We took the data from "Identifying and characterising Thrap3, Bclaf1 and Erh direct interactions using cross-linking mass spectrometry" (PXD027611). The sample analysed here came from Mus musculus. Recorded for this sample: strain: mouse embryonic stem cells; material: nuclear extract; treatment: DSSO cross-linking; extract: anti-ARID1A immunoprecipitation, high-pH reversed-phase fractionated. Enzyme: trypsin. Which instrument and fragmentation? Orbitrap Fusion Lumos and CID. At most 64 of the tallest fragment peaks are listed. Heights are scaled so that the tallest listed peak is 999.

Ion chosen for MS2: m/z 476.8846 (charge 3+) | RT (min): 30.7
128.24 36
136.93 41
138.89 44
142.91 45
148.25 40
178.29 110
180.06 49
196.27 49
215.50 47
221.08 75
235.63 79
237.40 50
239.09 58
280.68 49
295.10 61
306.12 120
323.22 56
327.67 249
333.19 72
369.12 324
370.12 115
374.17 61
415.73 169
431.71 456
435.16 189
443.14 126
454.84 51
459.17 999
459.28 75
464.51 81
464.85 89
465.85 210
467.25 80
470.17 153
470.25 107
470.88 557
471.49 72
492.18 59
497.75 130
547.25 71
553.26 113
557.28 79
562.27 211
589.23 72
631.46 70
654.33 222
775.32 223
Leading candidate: AN(-nh3)HEGPWPSHGTR - 0.70
Neutral mass: 1427.632 Da
Labelled peaks:
128.24 36 unassigned
136.93 41 unassigned
138.89 44 unassigned
142.91 45 unassigned
148.25 40 unassigned
178.29 110 unassigned
180.06 49 unassigned
196.27 49 unassigned
215.50 47 unassigned
221.08 75 unassigned
235.63 79 y4++
237.40 50 unassigned
239.09 58 unassigned
280.68 49 unassigned
295.10 61 unassigned
306.12 120 b3
323.22 56 unassigned
327.67 249 y6++
333.19 72 y3
369.12 324 unassigned
370.12 115 unassigned
374.17 61 unassigned
415.73 169 unassigned
431.71 456 unassigned
435.16 189 b4
443.14 126 unassigned
454.84 51 unassigned
459.17 999 unassigned
459.28 75 unassigned
464.51 81 unassigned
464.85 89 unassigned
465.85 210 unassigned
467.25 80 unassigned
470.17 153 unassigned
470.25 107 y4
470.88 557 precursor-H2O+++
471.49 72 unassigned
492.18 59 b5
497.75 130 y9++
547.25 71 unassigned
553.26 113 y10-H2O++
557.28 79 y5
562.27 211 y10++
589.23 72 b6
631.46 70 unassigned
654.33 222 y6
775.32 223 b7